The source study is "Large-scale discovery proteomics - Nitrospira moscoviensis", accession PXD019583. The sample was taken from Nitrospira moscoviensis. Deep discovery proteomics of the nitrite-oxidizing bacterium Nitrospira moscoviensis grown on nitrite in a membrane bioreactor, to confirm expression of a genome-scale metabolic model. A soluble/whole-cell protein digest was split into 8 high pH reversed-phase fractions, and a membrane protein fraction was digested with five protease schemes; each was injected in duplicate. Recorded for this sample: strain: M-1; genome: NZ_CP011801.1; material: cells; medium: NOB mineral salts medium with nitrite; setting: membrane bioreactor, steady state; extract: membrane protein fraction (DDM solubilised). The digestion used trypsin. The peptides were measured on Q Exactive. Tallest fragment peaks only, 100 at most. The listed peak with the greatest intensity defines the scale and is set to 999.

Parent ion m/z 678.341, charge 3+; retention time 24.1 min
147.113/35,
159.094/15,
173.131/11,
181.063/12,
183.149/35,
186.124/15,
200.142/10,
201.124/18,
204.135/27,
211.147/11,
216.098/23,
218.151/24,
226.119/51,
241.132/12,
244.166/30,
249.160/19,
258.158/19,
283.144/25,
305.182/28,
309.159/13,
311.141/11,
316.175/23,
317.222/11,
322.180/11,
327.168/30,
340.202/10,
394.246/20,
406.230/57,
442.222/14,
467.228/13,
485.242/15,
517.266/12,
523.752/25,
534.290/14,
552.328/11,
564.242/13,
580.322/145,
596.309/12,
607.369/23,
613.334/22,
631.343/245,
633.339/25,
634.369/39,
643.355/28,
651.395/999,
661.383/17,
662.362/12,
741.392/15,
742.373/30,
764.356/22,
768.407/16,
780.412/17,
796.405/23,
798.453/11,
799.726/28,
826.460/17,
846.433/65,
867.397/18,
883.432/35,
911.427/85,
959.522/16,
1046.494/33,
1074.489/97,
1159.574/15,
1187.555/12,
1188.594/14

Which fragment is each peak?
y1 147.113
y2 218.151
y3 305.182
y4 406.230
y5 534.290
y6 631.343
y6^2 316.175
y8 846.433
y9 959.522
b4 564.242
b6 764.356
b7 911.427
b8 1074.489
y2-H2O 200.142
y2-NH3 201.124
y5-NH3 517.266
y6-H2O 613.334
y7-H2O 741.392
y7-NH3 742.373
a7 883.432
a8 1046.494
int PQT-H2O 309.159
int PQT 327.168

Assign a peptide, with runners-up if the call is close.
YDERVTFYLSQPQTSAK (99%)

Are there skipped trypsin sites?
It contains 1, located after R4.

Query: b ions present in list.
b4, b6, b7 and b8.

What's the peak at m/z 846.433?
The peak at m/z 846.433 is the ion y8, which here means the last 8 residues (SQPQTSAK), charge 1+.